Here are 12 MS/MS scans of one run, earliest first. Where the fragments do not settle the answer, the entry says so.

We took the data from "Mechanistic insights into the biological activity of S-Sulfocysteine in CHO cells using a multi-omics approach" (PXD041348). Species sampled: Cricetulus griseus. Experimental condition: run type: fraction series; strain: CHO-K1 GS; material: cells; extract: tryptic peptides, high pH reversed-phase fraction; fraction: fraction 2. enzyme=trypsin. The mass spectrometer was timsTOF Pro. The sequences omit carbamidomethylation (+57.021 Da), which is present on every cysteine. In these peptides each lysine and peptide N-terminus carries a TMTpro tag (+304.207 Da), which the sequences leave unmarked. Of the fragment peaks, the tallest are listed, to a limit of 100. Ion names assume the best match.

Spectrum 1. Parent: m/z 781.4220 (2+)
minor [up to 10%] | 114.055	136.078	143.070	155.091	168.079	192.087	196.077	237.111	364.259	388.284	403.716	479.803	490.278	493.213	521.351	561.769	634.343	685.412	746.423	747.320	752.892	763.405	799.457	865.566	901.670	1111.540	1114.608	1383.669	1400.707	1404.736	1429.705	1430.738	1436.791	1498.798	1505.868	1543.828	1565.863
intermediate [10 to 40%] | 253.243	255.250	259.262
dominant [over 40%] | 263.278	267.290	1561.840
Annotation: no ion series assigned
Sequence: unassigned

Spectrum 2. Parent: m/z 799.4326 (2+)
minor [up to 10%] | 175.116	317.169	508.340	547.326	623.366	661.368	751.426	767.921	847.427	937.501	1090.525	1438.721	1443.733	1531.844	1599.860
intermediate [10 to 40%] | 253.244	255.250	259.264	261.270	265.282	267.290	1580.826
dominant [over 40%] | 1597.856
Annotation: 508.340 y2+, 547.326 b2+, 623.366 y3+, 661.368 b3+, 751.426 y4+, 847.427 b4+, 937.501 y5+, 1090.525 b6+, 1597.856 precursor+
Sequence: NQNWQDGK
Conf.: probable
Also possible: none close
Bonds covered: 5 of 7

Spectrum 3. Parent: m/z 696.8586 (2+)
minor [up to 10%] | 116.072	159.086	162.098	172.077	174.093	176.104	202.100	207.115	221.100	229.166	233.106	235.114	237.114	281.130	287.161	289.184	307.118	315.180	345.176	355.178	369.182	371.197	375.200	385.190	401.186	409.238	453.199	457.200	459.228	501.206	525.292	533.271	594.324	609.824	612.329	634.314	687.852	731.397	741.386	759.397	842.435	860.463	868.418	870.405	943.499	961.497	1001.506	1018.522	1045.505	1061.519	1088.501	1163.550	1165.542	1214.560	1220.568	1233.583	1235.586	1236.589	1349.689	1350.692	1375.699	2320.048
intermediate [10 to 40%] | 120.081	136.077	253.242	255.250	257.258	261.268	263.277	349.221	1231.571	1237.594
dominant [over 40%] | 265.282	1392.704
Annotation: 120.081 imm. F, 136.077 imm. Y, 375.200 y3+, 459.228 y4-NH3+, 525.292 b2+, 594.324 b3-H2O+, 612.329 b3+, 634.314 y6+, 687.852 precursor-H2O++, 741.386 b4-H2O+, 759.397 b4+, 868.418 y8+, 1018.522 b7+, 1392.704 precursor+
Sequence: GYSFGTTAER
Conf.: outside chance
Also possible: none close

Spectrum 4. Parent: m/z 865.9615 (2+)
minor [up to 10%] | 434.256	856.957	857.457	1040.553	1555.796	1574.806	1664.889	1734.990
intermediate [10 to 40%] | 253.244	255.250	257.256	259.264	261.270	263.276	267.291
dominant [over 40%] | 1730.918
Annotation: 434.256 b1+, 856.957 precursor-H2O++, 857.457 precursor-NH3++, 1040.553 y7+, 1730.918 precursor+
Sequence: EWASQTTDGK
Conf.: uncertain
Also possible: none close

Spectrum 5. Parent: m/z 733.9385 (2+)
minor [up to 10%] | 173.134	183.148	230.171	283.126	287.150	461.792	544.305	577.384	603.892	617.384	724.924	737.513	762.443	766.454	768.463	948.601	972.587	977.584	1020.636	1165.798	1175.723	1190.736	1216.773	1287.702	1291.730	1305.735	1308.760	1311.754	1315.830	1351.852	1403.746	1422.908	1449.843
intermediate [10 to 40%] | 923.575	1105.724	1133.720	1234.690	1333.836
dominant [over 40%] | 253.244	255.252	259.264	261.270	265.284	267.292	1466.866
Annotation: 544.305 y5+, 724.924 precursor-H2O++, 737.513 b1+, 923.575 b3+, 1020.636 b4+, 1105.724 a5+, 1133.720 b5+, 1216.773 b6-H2O+, 1315.830 b7-H2O+, 1333.836 b7+, 1466.866 precursor+
Sequence: KGEPITVD
Conf.: favoured
Also possible: none close

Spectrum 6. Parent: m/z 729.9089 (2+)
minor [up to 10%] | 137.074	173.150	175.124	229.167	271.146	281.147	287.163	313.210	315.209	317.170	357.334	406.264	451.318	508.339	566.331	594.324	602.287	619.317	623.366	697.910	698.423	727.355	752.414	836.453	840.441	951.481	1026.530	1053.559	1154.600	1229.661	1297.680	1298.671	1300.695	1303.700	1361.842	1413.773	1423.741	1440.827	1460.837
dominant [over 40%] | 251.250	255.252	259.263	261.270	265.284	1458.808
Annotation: 406.264 b1+, 451.318 y1+, 508.339 y2+, 566.331 a3+, 594.324 b3+, 623.366 y3+, 752.414 y4+, 836.453 b5+, 951.481 b6+, 1053.559 y7+, 1458.808 precursor+
Sequence: TGMLEDGK
Conf.: probable
Also possible: none close
Bonds covered: 6 of 7
Source protein: peptidylprolyl isomerase (Fkbp1a, A0A3L7HEZ0)
Protein positions: 28-35

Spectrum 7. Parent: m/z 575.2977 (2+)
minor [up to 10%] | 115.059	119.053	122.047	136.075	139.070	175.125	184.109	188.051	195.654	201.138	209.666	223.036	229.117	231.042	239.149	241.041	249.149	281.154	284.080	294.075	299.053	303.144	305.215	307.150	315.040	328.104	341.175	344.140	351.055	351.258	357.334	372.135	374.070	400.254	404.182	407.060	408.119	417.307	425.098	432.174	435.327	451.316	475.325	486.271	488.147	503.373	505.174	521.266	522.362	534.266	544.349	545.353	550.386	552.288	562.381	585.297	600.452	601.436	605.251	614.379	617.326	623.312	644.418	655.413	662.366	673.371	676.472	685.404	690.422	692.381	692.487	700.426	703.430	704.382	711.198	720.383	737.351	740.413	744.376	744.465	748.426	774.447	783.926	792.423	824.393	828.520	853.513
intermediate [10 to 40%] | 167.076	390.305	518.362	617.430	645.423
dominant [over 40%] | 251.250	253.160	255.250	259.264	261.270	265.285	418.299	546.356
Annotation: 294.075 y2+, 305.215 cleaved tag, 372.135 int PNC, 390.305 a1+, 408.119 y3+, 418.299 b1+, 488.147 y4-NH3+, 505.174 y4+, 518.362 a2+, 546.356 b2+, 617.430 a3+, 645.423 b3+
Sequence: IQVPNCD
Conf.: probable
Also possible: none close
Bonds covered: 5 of 6
Source protein: Coatomer subunit alpha (Copa, G3H7Y0)
Protein positions: 448-454

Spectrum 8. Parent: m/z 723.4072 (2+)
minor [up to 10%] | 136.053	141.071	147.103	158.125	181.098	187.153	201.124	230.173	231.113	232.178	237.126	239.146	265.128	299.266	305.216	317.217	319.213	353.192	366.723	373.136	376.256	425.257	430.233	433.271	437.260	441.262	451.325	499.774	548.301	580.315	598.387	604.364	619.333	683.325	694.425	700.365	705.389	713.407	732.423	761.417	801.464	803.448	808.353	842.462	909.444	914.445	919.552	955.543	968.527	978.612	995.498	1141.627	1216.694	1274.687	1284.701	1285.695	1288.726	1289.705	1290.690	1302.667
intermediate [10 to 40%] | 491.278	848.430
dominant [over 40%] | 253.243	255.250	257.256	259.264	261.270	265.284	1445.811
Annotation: 305.216 cleaved tag, 376.256 b1+, 451.325 y1+, 491.278 b2+, 598.387 y2+, 604.364 b3+, 713.407 y3+, 842.462 y4+, 848.430 b5+, 955.543 y5+, 995.498 b6+, 1445.811 precursor+
Sequence: ADIEDFK
Conf.: probable
Also possible: none close
Bonds covered: 6 of 6

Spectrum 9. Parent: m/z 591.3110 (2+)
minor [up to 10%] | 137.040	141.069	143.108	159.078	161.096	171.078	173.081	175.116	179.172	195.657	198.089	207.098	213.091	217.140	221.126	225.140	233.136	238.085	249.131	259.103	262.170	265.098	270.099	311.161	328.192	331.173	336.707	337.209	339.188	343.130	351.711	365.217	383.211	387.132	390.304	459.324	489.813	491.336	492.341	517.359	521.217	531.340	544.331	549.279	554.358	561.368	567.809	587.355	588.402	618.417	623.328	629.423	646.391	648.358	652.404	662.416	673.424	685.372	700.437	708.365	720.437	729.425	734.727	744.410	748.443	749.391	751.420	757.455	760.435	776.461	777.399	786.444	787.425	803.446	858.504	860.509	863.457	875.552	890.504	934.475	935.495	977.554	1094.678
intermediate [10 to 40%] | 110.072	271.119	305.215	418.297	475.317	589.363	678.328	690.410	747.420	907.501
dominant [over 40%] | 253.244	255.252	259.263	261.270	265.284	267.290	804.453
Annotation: 305.215 cleaved tag, 390.304 a1+, 418.297 b1+, 475.317 b2+, 561.368 a3+, 589.363 b3+, 662.416 a4+, 690.410 b4+, 729.425 b5-H2O+, 776.461 a6+, 786.444 b6-H2O+, 787.425 b6-NH3+, 804.453 b6+, 907.501 a7+, 935.495 b7+
Sequence: IGNTGGMLD
Conf.: secure
Also possible: none close
Bonds covered: 6 of 8

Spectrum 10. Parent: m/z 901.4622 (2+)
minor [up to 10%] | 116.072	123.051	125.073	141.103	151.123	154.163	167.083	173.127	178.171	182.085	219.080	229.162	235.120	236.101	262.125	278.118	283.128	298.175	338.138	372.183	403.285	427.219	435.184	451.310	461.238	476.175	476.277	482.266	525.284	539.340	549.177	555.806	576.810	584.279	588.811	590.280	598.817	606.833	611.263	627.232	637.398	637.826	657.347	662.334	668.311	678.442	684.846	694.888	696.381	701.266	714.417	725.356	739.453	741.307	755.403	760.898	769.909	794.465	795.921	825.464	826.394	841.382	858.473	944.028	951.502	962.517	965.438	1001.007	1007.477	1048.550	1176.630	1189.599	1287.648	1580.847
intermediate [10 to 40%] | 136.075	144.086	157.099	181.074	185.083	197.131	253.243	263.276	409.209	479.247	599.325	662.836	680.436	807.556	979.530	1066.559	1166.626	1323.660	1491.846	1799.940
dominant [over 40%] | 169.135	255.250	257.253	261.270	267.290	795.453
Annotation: 136.075 imm. Y, 283.128 y2+, 461.238 y4-H2O+, 479.247 y4+, 539.340 a2+, 590.280 y5-H2O+, 680.436 b3+, 795.453 b4+, 979.530 b6+, 1007.477 y9+, 1048.550 b7-H2O+, 1066.559 b7+, 1176.630 b8-H2O+, 1323.660 b9+
Sequence: VYLDPSSQEPVTY
Conf.: secure
Also possible: none close
Bonds covered: 6 of 12

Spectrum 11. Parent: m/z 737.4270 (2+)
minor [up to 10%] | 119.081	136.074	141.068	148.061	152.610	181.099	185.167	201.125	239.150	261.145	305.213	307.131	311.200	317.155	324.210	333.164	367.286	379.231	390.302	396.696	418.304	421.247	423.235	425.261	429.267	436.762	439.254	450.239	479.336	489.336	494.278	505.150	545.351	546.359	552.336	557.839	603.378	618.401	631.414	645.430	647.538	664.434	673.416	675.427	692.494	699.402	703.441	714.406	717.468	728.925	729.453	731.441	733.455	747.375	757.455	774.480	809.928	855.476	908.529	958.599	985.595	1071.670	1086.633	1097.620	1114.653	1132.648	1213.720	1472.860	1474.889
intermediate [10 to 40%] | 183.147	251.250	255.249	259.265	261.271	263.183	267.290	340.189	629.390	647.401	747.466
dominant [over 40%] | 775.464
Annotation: 148.061 y1+, 261.145 y2+, 305.213 cleaved tag, 340.189 int PLE, 390.302 a1+, 418.304 b1+, 439.254 int PLEV, 489.336 b2+, 546.359 b3+, 629.390 b4-H2O+, 647.401 b4+, 699.402 y6+, 728.925 precursor-NH3++, 747.466 a5+, 757.455 b5-H2O+, 775.464 b5+, 855.476 b6-NH3+, 985.595 b7+, 1097.620 b8-NH3+, 1114.653 b8+, 1213.720 b9+
Sequence: LAGTQPLEVLE
Conf.: secure
Also possible: none close
Bonds covered: 9 of 10
Source protein: Ubiquitin-like modifier-activating enzyme 1 (Uba1, G3IBG3)
Protein positions: 679-689

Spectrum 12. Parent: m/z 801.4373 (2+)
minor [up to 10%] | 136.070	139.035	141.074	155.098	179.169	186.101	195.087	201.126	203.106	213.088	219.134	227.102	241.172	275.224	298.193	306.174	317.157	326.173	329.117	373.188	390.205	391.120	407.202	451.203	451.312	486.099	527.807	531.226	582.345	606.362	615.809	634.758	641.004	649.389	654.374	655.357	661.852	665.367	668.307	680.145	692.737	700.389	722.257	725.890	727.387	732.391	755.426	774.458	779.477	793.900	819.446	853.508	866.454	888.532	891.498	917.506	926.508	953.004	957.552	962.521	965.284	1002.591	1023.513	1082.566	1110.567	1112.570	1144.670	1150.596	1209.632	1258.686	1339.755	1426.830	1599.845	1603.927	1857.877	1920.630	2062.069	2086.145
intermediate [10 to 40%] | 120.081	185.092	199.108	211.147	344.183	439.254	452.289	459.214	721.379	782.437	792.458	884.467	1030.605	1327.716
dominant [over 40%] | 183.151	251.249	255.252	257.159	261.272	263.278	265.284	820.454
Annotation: 120.081 imm. F, 326.173 y3-H2O+, 344.183 y3+, 439.254 int PLLD, 452.289 b1+, 459.214 y4+, 721.379 b4+, 782.437 y7+, 792.458 a5+, 820.454 b5+, 917.506 b6+, 1002.591 a7+, 1030.605 b7+, 1150.596 y11+, 1258.686 b9+
Sequence: FPDGVPLLDPID
Conf.: secure
Also possible: none close
Bonds covered: 7 of 11